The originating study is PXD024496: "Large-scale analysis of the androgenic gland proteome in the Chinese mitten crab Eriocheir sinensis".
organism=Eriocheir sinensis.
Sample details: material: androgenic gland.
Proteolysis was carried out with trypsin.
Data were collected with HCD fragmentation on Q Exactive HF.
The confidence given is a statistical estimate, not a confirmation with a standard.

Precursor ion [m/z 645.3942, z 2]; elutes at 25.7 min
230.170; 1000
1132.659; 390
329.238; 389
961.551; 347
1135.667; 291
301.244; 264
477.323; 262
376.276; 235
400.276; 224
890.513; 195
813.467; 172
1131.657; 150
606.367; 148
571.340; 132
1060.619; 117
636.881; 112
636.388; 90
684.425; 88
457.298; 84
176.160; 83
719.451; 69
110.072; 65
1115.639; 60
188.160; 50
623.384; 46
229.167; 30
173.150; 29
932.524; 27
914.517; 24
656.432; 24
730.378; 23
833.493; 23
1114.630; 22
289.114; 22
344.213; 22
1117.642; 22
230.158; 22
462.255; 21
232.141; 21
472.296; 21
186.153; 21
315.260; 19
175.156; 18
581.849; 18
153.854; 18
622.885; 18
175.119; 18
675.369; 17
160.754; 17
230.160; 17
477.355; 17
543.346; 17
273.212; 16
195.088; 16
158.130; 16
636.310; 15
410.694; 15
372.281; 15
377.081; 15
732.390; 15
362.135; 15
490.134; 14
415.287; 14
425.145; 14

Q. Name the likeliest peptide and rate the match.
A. [TMT6plex]-VAGNLETK[TMT6plex]
Est. probability: 99%

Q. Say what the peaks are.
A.
| m/z | ion |
|---|---|
| 376.28 | y1 |
| 477.32 | y2 |
| 606.37 | y3 |
| 719.45 | y4 |
| 833.49 | y5 |
| 890.51 | y6 |
| 961.55 | y7 |
| 329.24 | b1 |
| 400.28 | b2 |
| 457.30 | b3 |
| 571.34 | b4 |
| 684.43 | b5 |
| 813.47 | b6 |
| 914.52 | b7 |
| 301.24 | a1 |
| 372.28 | a2 |
| 543.35 | a4 |
| 656.43 | a5 |
| 636.39 | p-H2O++ |
| 636.88 | p-NH3++ |
| 230.17 | whole tag |

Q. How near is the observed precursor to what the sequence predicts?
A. m/z calculated: 645.3951. Resulting error: -1.4 ppm.

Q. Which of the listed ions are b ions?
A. b1, b2, b3, b4, b5, b6 and b7.

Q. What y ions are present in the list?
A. y1, y2, y3, y4, y5, y6 and y7.